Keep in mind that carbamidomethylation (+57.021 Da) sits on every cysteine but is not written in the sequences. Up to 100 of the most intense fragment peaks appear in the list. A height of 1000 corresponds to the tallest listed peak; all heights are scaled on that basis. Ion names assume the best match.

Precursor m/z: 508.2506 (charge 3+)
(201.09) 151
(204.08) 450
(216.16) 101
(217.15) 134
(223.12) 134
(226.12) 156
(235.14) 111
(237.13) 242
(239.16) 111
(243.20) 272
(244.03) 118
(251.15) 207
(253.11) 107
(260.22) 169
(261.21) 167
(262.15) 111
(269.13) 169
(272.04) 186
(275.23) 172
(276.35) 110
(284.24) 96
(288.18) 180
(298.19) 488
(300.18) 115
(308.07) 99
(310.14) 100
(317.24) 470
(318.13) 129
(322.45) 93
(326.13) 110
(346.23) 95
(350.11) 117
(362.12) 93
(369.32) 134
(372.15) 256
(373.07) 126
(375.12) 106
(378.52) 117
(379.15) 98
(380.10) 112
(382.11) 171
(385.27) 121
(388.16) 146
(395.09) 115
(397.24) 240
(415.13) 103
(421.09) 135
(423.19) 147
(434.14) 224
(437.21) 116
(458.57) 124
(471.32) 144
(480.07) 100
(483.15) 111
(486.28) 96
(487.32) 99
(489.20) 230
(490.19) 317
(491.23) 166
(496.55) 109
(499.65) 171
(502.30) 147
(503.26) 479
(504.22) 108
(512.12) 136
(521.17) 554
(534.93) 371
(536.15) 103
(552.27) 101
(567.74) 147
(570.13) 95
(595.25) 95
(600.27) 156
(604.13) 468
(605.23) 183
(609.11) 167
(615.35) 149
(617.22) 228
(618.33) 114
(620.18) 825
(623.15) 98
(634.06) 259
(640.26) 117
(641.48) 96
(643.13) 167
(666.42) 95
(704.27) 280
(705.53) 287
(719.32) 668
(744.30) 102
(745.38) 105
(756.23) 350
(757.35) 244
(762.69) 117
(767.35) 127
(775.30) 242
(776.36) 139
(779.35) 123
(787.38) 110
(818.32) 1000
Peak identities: 204.08 (y2), 317.24 (y3), 382.11 (b3), 483.15 (b4), 503.26 (y4), 504.22 (y4 isotope), 521.17 (y9 2+), 570.13 (b5), 604.13 (y5 or b10 2+), 705.53 (y12 2+), 756.23 (b7), 767.35 (y6)
Sequences that fit:
#1 IMHTSADYTWLGK, very high
Modified residues: none; Elemental formula: C69H103N17O20S; Mass error: +0.9 ppm; Share of listed intensity explained: 19%; From protein: IMPACT family member YvyE (yvyE, P32437); Species: Bacillus subtilis

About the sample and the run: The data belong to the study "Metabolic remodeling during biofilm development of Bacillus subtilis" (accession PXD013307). Sample origin: Bacillus subtilis subsp. subtilis NCIB 3610 = ATCC 6051 = DSM 10. Sample details: strain: NCIB 3610; material: pellicle biofilm cells; time: 32 h. Proteins were cut into peptides with trypsin. The fragmentation method was HCD. Fragments were measured at unit resolution, so match them within 0.5 m/z.